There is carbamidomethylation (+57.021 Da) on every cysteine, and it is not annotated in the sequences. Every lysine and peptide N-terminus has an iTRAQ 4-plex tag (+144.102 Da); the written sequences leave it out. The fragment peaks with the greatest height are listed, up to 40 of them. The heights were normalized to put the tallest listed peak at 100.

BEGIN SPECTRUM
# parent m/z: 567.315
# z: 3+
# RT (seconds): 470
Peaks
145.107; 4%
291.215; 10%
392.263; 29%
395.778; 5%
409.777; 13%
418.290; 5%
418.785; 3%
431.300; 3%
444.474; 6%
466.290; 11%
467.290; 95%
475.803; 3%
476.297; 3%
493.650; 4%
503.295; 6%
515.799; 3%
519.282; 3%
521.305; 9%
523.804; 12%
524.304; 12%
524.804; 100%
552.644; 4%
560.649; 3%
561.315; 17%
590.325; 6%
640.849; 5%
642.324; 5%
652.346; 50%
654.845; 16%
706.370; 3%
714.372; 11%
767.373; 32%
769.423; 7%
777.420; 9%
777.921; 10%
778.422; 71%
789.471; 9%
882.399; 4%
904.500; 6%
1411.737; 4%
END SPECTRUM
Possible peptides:
1) KKEDDMETK | very high, 99%
Modified residues: only the fixed ones
Chemical formula: C61[13C]12H126N16[15N]4O23S
Share of listed intensity explained: 65%
Bond coverage: 7 of 8
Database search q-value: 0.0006
Protein match: Protein phosphatase methylesterase 1 (PPME1, Q9Y570)
Residues: 272-280
Protein's organism: Homo sapiens
Measured neutral mass: 1698.923 Da
Order not fixed by the main ion series: K2-E3
What each peak is:
145.107: whole tag
291.215: y1
392.263: y2
409.777: b3^2+
467.290: b4^2+
503.295: y3-H2O
515.799: b5-H2O^2+
521.305: y3
524.804: b5^2+
561.315: parent-H2O^3+
590.325: b6^2+
642.324: y8^2+
652.346: y4
654.845: b7^2+
767.373: y5
882.399: y6

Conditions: Biological source: Homo sapiens. Sample conditions: strain: HCT116; material: cells; health: colorectal cancer; itraq mix: metastatic clone (116, 117) vs non-metastatic parent clone (114, 115). Digestion enzyme: trypsin. Recorded on LTQ Orbitrap Velos.